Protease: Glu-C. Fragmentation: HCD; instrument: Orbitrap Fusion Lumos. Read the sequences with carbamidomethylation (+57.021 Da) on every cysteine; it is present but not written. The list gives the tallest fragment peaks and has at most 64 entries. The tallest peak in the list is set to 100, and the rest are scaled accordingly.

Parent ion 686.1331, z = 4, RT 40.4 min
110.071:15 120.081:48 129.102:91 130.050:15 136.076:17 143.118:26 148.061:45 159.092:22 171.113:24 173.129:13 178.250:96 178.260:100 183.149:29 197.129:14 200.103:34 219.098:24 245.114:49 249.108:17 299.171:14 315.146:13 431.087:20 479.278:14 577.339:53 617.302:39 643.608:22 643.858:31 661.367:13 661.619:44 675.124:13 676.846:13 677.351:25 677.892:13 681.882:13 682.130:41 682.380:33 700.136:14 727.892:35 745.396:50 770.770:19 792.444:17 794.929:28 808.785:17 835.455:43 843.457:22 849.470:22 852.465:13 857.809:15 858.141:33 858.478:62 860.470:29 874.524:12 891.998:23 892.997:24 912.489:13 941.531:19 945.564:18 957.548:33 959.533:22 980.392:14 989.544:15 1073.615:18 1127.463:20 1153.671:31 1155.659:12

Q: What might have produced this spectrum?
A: VAFNKTAQVLSKWDPVVLKNRQAE
Conf.: 99%
Other contenders: none found

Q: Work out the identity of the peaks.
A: 120.081: immonium F, 130.050: y1-H2O, 143.118: a2, 148.061: y1, 159.092: immonium W, 171.113: b2, 197.129: int(PV), 200.103: int(AQ), 219.098: y2, 299.171: int(AQV), 479.278: y8^2, 577.339: y10^2, 617.302: y5, 643.608: y22^4, 643.858: y22^4 M+1, 661.367: b6, 681.882: parent-NH3^4, 682.130: parent-NH3^4 M+1, 682.380: parent-NH3^4 M+2, 727.892: y12^2, 745.396: y6, 770.770: y20^3, 794.929: b14^2, 808.785: y21^3, 835.455: y14^2, 843.457: b15^2, 857.809: y22^3, 858.141: y22^3 M+1, 858.478: y7, 860.470: b8, 891.998: y15^2, 892.997: b16^2, 941.531: y16^2, 957.548: y8, 959.533: b9, 1153.671: y10, 1155.659: y20^2